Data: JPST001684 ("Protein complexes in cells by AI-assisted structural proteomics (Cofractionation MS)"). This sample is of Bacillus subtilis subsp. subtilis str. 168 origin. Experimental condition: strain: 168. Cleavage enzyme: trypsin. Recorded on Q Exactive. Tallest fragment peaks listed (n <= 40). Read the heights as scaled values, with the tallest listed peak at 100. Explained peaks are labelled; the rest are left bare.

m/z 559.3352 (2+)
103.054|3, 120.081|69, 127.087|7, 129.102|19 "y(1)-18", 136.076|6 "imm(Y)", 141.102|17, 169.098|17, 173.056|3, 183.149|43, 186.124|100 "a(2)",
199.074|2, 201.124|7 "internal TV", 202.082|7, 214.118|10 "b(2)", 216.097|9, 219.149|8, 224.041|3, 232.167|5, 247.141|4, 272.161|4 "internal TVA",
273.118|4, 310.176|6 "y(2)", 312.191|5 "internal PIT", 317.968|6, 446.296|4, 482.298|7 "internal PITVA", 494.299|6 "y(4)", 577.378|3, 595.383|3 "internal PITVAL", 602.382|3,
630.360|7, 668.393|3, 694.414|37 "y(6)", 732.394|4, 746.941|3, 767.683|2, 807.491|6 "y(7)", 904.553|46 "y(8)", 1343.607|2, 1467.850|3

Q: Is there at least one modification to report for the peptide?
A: No modification to report.

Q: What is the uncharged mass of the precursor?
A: 1116.656 Da, found by subtracting 1.00728 from the m/z and multiplying the difference by 2.

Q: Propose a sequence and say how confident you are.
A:
- NVPITVALYK, 0.99

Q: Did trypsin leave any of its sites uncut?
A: No missed cleavages.

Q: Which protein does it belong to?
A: Uncharacterized lipoprotein YerH (yerH, O34629), residues 236 to 245.